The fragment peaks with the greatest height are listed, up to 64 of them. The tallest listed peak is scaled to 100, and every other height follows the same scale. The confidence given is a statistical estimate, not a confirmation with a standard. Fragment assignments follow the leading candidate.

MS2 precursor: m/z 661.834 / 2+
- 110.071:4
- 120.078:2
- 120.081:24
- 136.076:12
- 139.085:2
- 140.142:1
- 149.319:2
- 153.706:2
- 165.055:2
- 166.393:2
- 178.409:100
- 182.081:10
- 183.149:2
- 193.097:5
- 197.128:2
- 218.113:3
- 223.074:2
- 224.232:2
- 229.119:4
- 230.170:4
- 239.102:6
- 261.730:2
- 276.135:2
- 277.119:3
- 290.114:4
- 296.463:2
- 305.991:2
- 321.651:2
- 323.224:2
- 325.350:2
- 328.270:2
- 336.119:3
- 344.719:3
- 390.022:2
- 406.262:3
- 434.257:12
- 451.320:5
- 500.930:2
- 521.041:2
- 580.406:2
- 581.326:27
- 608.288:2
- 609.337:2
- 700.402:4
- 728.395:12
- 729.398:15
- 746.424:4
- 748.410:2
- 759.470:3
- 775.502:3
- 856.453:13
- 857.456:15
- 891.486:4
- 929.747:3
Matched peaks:
- 182.08: y1 +Y
- 239.10: y2 +G
- 434.26: b1 +[TMTpro]-E
- 581.33: b2 +F
- 728.40: b3 +F
- 856.45: b4 +Q
- 336.12: y3-H2O
- 406.26: a1
- 700.40: a3
- 120.08: imm(F)
- 136.08: imm(Y)
First choice: [TMTpro]-EFFQIDGY, near certain, 99%
Modifications: a TMTpro tag on the N-terminus; Chemical formula: C57[13C]7H88N10[15N]2O18; Monoisotopic mass: 1321.6515 Da; Bonds covered: 6 of 7; Protein: KIF-binding protein (KIFBP, Q96EK5); Protein positions: 408-415

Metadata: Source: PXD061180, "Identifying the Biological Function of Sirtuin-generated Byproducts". The sample was taken from Homo sapiens. Sample details: strain: HCT116; material: cell lysate; extract: soluble fraction after 48-58 °C heat gradient; multiplexed treatments: water control, O-acetyl-ADP-ribose, ADP-ribose, nicotinamide, NAD, AMP (1 mM each). Digest: trypsin. Fragment spectra were generated by HCD and measured on Orbitrap Fusion Lumos.